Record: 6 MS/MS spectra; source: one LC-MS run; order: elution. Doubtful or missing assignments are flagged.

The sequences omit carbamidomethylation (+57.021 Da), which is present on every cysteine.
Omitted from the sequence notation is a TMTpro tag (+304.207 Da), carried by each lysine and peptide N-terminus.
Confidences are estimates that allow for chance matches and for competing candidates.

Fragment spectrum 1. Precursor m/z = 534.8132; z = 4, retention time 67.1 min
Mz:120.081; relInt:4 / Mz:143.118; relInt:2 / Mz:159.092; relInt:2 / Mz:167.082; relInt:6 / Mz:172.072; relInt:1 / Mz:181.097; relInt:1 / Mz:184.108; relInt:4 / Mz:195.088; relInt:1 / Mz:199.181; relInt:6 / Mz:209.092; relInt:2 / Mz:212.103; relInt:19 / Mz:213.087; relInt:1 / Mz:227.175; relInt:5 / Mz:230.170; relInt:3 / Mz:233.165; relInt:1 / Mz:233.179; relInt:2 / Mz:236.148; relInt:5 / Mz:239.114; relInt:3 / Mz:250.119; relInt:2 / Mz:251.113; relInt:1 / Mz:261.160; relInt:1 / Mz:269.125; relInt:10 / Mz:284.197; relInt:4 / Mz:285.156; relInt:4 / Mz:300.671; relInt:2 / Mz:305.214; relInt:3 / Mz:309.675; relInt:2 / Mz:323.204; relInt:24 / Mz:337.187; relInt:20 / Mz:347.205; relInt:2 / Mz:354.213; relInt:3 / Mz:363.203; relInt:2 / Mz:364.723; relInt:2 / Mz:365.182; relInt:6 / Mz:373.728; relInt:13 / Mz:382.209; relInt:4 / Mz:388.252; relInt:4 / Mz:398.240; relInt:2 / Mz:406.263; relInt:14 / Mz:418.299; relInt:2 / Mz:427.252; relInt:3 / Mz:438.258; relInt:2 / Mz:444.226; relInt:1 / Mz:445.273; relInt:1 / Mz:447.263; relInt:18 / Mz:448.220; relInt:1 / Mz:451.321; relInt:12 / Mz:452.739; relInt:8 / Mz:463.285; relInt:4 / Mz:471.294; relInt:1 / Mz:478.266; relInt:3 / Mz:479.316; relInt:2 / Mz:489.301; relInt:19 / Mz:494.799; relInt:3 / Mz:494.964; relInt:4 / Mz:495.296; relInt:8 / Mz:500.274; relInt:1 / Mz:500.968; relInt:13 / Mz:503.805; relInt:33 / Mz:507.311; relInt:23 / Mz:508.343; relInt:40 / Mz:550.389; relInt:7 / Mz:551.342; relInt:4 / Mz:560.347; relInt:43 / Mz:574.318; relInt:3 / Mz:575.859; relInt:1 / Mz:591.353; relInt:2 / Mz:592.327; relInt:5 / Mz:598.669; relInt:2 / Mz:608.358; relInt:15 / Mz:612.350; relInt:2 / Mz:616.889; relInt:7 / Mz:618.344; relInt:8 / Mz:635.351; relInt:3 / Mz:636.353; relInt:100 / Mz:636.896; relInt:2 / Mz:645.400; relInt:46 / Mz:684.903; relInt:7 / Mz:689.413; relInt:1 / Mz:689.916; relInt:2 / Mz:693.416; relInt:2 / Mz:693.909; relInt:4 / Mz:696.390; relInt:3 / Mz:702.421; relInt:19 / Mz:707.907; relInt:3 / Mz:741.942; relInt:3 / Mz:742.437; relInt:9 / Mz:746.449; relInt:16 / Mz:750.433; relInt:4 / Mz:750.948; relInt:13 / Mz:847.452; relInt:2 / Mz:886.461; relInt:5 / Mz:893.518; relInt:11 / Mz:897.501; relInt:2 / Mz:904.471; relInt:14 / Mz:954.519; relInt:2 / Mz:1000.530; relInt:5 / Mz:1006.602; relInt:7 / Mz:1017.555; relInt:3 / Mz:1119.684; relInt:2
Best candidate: TTEPNGLILFTHGK, 99%
Observed mass: 2135.224 Da
Peak labels: 636.353 b3; 645.400 y3; 560.347 y7²⁺; 508.343 y2; 503.805 y6²⁺; 323.204 y3²⁺; 507.311 b2; 212.103 internal PN; 489.301 b2-H2O; 702.421 y10²⁺; 447.263 y5²⁺; 746.449 y4; 608.358 a3; 904.471 b6; 406.263 b1; 500.968 y11³⁺; 750.948 y11²⁺; 373.728 y4²⁺; 451.321 y1; 893.518 y5; 269.125 internal PNG; 742.437 y11-NH3²⁺; 495.296 y6-NH3²⁺; 618.344 b3-H2O; 616.889 y8²⁺; 1006.602 y6; 199.181 internal LI-CO; 886.461 b6-H2O; 227.175 internal LI; 1000.530 b7-NH3; 382.209 internal PNGL; 551.342 y7-H2O²⁺; 184.108 internal PN-CO; 693.909 y10-NH3²⁺; 120.081 imm F; 284.197 internal GLI; 285.156 internal NGL; 239.114 internal TH; 305.214 whole tag; 494.799 y6-H2O²⁺; 741.942 y11-H2O²⁺; 1017.555 b7; 438.258 y5-H2O²⁺; 847.452 b5; 479.316 a2; 693.416 y10-H2O²⁺; 398.240 internal NGLI; 1119.684 y7; 364.723 y4-H2O²⁺; 172.072 internal NG; 233.165 internal LF-CO; 261.160 internal LF; 195.088 internal HG

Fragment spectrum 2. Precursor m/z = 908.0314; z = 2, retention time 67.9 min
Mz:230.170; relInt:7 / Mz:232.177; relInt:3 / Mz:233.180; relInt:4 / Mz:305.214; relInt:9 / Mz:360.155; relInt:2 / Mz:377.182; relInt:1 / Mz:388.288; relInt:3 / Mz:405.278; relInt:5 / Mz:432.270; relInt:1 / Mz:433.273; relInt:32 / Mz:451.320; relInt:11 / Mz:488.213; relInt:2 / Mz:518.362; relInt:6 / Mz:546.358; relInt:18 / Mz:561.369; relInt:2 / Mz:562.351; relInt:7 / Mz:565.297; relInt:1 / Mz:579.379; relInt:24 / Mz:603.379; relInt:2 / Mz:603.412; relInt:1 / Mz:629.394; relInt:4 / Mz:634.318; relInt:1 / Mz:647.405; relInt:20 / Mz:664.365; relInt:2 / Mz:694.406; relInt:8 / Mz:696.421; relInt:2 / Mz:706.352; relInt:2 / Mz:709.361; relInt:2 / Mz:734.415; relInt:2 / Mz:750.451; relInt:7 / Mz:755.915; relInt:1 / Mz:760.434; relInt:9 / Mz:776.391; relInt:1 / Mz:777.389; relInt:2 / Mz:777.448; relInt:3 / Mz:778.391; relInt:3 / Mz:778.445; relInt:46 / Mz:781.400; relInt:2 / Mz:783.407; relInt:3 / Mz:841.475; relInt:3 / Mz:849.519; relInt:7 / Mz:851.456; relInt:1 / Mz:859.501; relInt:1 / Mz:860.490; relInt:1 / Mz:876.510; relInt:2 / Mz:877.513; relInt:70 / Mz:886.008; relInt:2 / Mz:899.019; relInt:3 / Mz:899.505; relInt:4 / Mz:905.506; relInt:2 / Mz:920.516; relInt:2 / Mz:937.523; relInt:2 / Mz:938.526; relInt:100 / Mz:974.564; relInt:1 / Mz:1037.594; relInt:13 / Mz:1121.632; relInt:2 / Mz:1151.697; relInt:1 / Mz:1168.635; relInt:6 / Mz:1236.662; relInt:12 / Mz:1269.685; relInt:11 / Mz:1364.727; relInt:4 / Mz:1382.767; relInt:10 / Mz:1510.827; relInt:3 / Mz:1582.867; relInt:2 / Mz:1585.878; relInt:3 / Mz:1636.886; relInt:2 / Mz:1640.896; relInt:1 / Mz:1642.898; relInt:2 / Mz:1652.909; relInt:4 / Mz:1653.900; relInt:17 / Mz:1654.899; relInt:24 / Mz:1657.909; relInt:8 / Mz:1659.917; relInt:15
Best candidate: EMVLQTISASK, 55%
Observed mass: 1814.048 Da
Peak labels: 877.513 a5; 451.320 y1; 305.214 whole tag; 899.019 precursor-H2O²⁺; 777.448 b4; 664.365 b3; 696.421 y4; 905.506 b5; 565.297 b2; 1151.697 y8

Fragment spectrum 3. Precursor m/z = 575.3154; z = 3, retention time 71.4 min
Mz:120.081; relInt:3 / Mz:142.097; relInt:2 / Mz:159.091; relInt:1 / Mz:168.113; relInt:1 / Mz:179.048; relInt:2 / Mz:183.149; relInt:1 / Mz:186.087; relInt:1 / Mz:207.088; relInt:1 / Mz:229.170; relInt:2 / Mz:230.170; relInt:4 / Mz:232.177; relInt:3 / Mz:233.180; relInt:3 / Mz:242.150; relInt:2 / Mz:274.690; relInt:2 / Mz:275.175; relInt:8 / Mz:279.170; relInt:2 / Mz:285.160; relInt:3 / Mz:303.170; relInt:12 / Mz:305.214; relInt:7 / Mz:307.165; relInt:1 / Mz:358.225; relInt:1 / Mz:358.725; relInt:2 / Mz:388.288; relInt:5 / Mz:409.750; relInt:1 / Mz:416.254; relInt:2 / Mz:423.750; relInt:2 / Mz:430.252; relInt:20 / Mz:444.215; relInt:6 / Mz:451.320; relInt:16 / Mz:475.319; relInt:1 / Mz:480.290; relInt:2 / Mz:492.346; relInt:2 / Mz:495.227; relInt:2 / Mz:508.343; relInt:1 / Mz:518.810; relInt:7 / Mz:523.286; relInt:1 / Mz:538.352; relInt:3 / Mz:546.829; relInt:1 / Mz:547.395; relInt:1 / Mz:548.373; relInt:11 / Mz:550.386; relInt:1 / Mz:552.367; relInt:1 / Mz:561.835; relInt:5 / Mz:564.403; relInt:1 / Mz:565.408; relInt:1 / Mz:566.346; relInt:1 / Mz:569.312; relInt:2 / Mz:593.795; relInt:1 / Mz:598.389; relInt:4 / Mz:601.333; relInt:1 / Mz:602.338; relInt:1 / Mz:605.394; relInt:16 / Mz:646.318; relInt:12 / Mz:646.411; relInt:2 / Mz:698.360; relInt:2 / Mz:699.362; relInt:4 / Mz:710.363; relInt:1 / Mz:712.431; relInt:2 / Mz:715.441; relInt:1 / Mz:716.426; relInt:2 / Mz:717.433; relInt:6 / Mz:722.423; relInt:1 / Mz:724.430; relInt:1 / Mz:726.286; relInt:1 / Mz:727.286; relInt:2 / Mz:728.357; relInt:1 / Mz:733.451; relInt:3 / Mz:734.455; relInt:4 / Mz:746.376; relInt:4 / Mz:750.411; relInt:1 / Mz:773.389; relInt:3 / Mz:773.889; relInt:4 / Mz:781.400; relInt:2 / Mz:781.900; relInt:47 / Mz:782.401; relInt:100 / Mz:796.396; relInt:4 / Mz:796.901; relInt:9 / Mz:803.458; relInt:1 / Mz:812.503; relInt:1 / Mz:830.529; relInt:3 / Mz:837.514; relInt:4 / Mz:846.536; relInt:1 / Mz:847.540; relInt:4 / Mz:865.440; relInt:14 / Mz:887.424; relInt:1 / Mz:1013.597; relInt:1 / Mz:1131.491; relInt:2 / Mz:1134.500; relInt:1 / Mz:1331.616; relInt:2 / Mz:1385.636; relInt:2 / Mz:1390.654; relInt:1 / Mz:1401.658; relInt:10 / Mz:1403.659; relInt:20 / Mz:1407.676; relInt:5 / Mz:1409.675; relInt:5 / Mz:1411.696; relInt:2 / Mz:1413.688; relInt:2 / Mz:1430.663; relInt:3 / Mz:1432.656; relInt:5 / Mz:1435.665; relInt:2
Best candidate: SMNIDLWSK, carrying a sodium ion in place of a proton (+21.982 Da) at an undetermined site, 40%
Observed mass: 1722.924 Da
Peak labels: 451.320 y1; 305.214 whole tag; 837.514 y4; 538.352 y2; 569.312 precursor-H2O³⁺; 159.091 imm W; 722.423 a4; 601.333 y7²⁺; 724.430 y3; 750.411 b4; 887.424 b5; 523.286 b2

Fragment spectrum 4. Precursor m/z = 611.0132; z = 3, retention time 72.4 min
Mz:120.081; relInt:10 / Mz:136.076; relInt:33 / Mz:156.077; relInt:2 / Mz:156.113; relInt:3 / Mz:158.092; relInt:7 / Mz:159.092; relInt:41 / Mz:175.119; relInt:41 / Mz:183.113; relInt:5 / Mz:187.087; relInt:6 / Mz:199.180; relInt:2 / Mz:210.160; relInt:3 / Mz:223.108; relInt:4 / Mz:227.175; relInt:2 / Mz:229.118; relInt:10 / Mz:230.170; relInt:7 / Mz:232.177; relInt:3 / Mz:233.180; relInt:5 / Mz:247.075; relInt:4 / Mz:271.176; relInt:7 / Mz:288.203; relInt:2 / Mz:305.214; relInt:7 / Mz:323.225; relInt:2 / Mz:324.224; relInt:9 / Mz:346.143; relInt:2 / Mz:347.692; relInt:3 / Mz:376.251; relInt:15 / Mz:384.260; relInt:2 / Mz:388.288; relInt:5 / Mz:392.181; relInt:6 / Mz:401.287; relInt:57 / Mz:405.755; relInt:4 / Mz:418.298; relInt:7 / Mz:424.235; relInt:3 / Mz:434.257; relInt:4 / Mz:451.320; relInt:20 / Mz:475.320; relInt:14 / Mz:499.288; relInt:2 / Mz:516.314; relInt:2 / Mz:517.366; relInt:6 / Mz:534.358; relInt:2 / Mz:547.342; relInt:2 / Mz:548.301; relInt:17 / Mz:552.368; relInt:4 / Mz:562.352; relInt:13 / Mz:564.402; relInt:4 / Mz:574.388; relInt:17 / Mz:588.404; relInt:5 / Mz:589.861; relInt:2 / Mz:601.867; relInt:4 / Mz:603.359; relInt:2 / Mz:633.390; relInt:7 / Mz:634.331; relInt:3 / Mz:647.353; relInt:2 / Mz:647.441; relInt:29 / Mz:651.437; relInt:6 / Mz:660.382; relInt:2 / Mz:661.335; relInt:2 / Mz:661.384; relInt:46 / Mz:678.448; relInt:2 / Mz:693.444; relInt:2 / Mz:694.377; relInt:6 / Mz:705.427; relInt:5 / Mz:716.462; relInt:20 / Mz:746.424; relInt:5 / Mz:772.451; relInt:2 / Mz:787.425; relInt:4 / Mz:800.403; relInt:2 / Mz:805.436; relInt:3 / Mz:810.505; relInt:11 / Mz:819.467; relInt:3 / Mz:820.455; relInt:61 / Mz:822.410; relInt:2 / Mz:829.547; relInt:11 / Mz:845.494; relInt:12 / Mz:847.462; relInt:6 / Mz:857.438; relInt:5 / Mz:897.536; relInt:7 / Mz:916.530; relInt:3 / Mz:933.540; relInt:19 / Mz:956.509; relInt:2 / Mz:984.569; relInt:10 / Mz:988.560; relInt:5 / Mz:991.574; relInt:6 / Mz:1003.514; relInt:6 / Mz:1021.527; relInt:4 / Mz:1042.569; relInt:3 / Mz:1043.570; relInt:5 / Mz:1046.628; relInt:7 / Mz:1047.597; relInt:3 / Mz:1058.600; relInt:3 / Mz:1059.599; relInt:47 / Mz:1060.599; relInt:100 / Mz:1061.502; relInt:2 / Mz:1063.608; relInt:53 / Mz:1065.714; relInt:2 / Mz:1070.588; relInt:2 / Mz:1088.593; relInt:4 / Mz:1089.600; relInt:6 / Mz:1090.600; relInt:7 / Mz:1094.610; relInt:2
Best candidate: ENLWSSYLT(-18.01)K, 70%
Observed mass: 1830.018 Da
Peak labels: 661.384 b3; 159.092 imm W; 136.076 imm Y; 647.441 y3; 451.320 y1; 548.301 b2; 810.505 y4; 984.569 y6; 324.224 y3²⁺; 305.214 whole tag; 633.390 a3; 897.536 y5; 847.462 b4; 1003.514 b6-H2O; 405.755 y4²⁺; 1021.527 b6; 434.257 b1; 819.467 a4; 534.358 y2

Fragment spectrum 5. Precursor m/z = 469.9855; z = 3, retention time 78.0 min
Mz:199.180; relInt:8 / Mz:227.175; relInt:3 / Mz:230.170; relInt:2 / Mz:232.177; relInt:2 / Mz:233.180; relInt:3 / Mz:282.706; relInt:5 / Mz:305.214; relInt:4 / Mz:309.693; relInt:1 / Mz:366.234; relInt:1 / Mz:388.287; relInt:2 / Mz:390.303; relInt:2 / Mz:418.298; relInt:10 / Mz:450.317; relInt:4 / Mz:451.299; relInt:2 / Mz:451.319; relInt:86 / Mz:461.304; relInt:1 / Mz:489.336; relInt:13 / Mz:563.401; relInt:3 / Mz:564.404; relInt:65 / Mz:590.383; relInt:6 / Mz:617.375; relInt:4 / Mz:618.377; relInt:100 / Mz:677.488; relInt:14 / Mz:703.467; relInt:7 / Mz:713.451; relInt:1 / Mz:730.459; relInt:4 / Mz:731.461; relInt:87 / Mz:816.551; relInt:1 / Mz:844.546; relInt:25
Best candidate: LAEILLK, 98%
Observed mass: 1406.935 Da
Peak labels: 618.377 b3; 731.461 b4; 451.319 y1; 564.404 y2; 844.546 b5; 677.488 y3; 489.336 b2; 418.298 b1; 199.180 internal IL-CO; 703.467 a4; 590.383 a3; 282.706 y2²⁺; 305.214 whole tag; 227.175 internal IL; 390.303 a1; 816.551 a5; 713.451 b4-H2O

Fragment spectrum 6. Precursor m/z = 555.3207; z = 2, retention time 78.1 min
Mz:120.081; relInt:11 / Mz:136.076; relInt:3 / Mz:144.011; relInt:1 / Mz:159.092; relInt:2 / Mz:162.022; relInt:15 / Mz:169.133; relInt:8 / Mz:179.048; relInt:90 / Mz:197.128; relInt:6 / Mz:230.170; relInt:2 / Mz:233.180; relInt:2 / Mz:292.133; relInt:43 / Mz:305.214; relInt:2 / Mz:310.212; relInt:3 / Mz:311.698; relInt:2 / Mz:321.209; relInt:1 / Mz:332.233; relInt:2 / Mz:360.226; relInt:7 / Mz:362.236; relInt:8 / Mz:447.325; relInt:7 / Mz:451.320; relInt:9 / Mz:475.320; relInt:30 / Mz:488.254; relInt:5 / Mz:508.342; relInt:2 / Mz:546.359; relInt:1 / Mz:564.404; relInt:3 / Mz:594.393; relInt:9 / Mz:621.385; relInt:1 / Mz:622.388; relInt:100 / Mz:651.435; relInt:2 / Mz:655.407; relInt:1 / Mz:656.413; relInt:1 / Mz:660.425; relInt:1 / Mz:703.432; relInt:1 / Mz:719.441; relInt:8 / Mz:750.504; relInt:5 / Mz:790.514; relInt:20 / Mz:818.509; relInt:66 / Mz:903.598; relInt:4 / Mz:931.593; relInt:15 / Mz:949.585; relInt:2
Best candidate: GIFPVLC, 99%
Observed mass: 1108.627 Da
Peak labels: 622.388 b3; 179.048 y1; 818.509 b5; 292.133 y2; 475.320 b2; 790.514 a5; 931.593 b6; 120.081 imm F; 594.393 a3; 362.236 b1; 719.441 b4; 169.133 internal PV-CO; 447.325 a2; 197.128 internal PV; 488.254 y4; 903.598 a6; 310.212 internal PVL; 305.214 whole tag

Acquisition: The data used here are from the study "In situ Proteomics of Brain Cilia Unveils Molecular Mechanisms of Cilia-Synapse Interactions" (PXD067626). Organism: Mus musculus. Conditions of this sample: extract: streptavidin-enriched biotinylated proteins; fraction: fraction 9. The proteins had been digested by trypsin. Frag. method: HCD.